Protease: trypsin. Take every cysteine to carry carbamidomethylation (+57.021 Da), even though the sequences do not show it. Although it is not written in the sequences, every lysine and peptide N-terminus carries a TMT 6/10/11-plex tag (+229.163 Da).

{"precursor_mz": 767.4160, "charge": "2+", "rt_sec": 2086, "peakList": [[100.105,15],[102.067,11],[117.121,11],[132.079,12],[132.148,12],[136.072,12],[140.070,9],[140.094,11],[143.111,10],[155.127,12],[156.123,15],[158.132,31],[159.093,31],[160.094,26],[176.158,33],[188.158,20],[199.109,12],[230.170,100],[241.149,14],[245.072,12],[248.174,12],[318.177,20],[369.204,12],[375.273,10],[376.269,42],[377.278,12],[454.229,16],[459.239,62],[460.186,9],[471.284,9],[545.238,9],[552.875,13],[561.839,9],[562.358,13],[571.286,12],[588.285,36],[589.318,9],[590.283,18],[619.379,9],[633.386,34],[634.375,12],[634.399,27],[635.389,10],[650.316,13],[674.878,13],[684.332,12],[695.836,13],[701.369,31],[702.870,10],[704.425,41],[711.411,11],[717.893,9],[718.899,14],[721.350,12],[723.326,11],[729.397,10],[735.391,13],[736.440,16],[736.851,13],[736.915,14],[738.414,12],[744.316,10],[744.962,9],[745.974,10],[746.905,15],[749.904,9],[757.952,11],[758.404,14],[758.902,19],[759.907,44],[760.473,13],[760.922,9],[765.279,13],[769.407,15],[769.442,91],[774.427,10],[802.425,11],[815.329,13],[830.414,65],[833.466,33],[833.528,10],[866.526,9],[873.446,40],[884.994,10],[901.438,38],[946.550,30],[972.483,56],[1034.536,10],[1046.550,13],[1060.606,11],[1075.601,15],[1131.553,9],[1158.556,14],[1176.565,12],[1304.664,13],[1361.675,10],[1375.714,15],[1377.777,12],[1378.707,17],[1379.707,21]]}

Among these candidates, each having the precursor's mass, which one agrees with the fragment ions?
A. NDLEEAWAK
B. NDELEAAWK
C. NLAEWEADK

Which one? B, NDELEAAWK. Number of matched b and y ions: 10 for A, 14 for B and 3 for C.

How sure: 99%
Labelled peaks: whole tag = 230.17, b5 = 830.41, b2 = 459.24, b7 = 972.48, y1 = 376.27, y4 = 704.43, a6 = 873.45, b6 = 901.44, b3 = 588.29, y3 = 633.39, y5 = 833.47, immonium W = 159.09, b4 = 701.37, y6 = 946.55, precursor-NH3++ = 758.90, y7 = 1075.60, precursor-H2O++ = 758.40, b8 = 1158.56, y2 = 562.36, b4-NH3 = 684.33